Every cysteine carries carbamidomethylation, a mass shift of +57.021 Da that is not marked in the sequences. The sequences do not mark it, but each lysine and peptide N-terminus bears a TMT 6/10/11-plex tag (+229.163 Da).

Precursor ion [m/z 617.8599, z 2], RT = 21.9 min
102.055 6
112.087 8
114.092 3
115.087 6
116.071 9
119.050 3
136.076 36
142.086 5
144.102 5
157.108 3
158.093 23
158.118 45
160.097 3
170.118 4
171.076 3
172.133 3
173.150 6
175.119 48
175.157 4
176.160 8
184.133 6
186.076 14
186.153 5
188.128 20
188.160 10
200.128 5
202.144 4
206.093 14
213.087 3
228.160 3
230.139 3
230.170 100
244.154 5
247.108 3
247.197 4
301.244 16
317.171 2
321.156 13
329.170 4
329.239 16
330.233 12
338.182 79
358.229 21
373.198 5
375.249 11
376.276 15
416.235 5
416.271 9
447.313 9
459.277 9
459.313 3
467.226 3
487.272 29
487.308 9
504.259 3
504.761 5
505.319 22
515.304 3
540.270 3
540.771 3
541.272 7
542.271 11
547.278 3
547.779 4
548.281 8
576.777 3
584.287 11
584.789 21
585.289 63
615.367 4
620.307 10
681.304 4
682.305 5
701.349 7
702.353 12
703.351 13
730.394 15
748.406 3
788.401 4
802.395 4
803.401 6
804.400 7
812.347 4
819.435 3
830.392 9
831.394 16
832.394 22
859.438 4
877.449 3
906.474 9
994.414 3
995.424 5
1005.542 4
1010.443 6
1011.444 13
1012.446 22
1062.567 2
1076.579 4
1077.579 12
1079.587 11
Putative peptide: VSAQN[Deamidated]EK (0.75)
Measured neutral mass: 1233.705 Da
Interpreted peaks: 102.055 (imm E), 230.170 (whole tag), 301.244 (a_1), 329.239 (b_1), 376.276 (y_1), 416.271 (b_2), 459.313 (a_3), 487.308 (b_3), 505.319 (y_2), 615.367 (b_4), 730.394 (b_5), 748.406 (y_4), 819.435 (y_5), 859.438 (b_6), 906.474 (y_6)

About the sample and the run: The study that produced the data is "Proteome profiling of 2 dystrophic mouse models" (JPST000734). Sample origin: Mus musculus. Conditions of this sample: strain: C57BL/6 background; material: tibialis anterior muscle; health: mixed: healthy and Duchenne muscular dystrophy models; time: 16 weeks of age; multiplexed genotypes: wild type, mdx, mdx52 (3 mice each); fraction: IEF fraction 46. The peptides come from proteins digested with trypsin. The instrument in this experiment was Q Exactive; ions were fragmented by HCD.